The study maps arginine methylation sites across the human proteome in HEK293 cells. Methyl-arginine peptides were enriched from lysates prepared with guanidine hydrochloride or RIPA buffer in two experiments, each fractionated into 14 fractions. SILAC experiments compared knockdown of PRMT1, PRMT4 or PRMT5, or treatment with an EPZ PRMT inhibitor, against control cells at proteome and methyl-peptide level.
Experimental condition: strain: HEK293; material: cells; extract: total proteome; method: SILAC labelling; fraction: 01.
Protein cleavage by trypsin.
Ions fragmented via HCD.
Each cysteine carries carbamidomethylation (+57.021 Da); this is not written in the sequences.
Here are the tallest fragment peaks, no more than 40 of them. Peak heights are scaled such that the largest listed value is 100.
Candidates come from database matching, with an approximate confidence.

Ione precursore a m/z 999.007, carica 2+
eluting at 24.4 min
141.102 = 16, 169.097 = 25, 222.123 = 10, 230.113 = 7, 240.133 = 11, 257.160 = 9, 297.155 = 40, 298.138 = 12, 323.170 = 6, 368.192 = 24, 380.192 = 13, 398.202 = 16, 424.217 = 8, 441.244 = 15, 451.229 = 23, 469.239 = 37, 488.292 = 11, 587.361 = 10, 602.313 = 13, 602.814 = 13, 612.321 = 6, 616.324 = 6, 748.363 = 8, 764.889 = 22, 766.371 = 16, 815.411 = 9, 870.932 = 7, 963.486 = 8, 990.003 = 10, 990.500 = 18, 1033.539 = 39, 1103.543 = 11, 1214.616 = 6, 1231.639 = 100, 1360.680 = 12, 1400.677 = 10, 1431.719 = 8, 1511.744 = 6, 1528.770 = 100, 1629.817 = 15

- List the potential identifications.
  APAQTPAEPTPGYEVGQRK
Match confidence: 99%
Alternative assignments: none

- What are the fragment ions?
  a2 = 141.102; b2 = 169.097; b3-H2O = 222.123; QT internal = 230.113; b3 = 240.133; PAQ internal = 297.155; PAE internal = 298.138; b4 = 368.192; PAQT internal = 398.202; a5 = 441.244; b5-H2O = 451.229; b5 = 469.239; y4 = 488.292; y5 = 587.361; y11^2 = 616.324; b8-H2O = 748.363; y14^2 = 764.889; b8 = 766.371; y15^2 = 815.411; y16-NH3^2 = 870.932; y18^2 = 963.486; precursor-H2O^2 = 990.003; precursor-NH3^2 = 990.500; y9 = 1033.539; y11-NH3 = 1214.616; y11 = 1231.639; y12 = 1360.680; y13 = 1431.719; y14-NH3 = 1511.744; y14 = 1528.770; y15 = 1629.817

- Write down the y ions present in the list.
  y4, y5, y9, y11, y12, y13, y14, y15 and y18.

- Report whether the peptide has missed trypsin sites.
  The count is 1, after R18.

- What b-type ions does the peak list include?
  b2, b3, b4, b5 and b8.